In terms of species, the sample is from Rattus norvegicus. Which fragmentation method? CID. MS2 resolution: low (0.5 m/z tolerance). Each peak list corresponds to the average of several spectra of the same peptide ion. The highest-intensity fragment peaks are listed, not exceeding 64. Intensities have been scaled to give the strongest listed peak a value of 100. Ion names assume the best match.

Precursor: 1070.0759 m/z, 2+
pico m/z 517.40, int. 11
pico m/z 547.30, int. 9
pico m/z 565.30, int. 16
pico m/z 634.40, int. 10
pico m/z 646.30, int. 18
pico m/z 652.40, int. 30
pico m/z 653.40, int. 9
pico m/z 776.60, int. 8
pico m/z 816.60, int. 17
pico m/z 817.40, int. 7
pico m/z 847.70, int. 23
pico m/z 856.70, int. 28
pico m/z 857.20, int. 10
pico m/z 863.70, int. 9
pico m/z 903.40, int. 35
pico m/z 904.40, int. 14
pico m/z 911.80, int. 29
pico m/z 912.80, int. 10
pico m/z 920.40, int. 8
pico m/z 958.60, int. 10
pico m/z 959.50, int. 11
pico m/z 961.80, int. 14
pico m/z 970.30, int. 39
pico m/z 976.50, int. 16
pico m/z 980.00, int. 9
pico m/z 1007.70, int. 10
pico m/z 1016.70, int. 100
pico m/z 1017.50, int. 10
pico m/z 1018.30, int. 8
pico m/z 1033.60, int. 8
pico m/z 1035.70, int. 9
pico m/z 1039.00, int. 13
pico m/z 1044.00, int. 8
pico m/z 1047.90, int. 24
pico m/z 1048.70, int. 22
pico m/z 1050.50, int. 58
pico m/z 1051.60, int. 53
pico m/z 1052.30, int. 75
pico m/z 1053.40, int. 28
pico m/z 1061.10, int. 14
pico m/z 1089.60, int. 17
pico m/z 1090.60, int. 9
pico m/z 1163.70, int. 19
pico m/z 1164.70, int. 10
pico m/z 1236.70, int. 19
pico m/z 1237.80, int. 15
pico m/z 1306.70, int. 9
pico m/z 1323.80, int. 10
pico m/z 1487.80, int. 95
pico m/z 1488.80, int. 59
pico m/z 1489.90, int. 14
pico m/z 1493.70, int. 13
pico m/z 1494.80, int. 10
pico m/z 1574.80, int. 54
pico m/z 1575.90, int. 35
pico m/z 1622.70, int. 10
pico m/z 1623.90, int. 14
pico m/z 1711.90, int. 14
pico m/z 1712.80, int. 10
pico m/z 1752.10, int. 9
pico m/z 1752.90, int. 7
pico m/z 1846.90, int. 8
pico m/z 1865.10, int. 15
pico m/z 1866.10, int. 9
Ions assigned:
| m/z | ion |
|---|---|
| 517.40 | y4 |
| 547.30 | b5-H2O |
| 565.30 | b5 |
| 634.40 | b6-H2O |
| 646.30 | y5 |
| 652.40 | b6 |
| 653.40 | b6 13C |
| 856.70 | y15(2+) |
| 903.40 | y8 |
| 904.40 | y8 13C |
| 920.40 | y16(2+) |
| 958.60 | b9-H2O |
| 959.50 | b9-NH3 |
| 970.30 | y17(2+) |
| 976.50 | b9 |
| 1033.60 | y9-NH3 |
| 1050.50 | y9 |
| 1061.10 | precursor-H2O(2+) |
| 1089.60 | b10 |
| 1090.60 | b10 13C |
| 1163.70 | y10 |
| 1164.70 | y10 13C |
| 1236.70 | b11 |
| 1237.80 | b11 13C |
| 1306.70 | b12-NH3 |
| 1323.80 | b12 |
| 1487.80 | y13 |
| 1488.80 | y13 13C |
| 1493.70 | b14 |
| 1494.80 | b14 13C |
| 1574.80 | y14 |
| 1575.90 | y14 13C |
| 1622.70 | b15 |
| 1711.90 | y15 |
| 1712.80 | y15 13C |
| 1846.90 | b17-H2O |
| 1865.10 | b17 |
| 1866.10 | b17 13C |
Candidate: TVVQHSPNLIFSGIEEIQK
Estimated confidence: 0.99
Other possibilities: none found
Modified residues: none
Molecular formula: C96H155N25O30
Matched intensity: 59%
Backbone bonds with an ion: 12 of 18
Order not fixed by the main ion series: T1-V2, P7-L9, G13-I14, E16-I17, Q18-K19